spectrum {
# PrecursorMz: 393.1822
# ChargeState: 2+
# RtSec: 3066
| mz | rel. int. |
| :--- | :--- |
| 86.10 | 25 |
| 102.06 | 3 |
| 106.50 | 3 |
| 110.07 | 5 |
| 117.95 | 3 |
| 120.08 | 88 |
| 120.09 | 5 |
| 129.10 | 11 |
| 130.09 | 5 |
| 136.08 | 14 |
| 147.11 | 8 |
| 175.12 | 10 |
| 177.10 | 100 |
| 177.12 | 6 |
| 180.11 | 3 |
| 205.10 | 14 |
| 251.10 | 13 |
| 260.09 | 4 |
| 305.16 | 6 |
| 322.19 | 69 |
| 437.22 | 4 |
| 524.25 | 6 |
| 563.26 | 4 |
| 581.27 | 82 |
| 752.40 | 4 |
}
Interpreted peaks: {"120.08": "imm F", "175.12": "y1", "177.10": "a2", "205.10": "b2", "260.09": "internal GSD", "305.16": "y2-NH3", "322.19": "y2", "437.22": "y3", "524.25": "y4", "563.26": "y5-H2O", "581.27": "y5"}
Top candidate: GFGSDFR
Probability: 99%
Modifications: none
Elemental formula: C35H48N10O11
Precursor mass error: -0.7 ppm
Share of listed intensity explained: 78%
Bond coverage: 5 of 6
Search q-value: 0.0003
Residues whose order the peaks leave open: G1-F2

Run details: The sample derives from Mus musculus. Protein cleavage by trypsin. The spectra come from Orbitrap Exploris 480, and fragmentation was by HCD.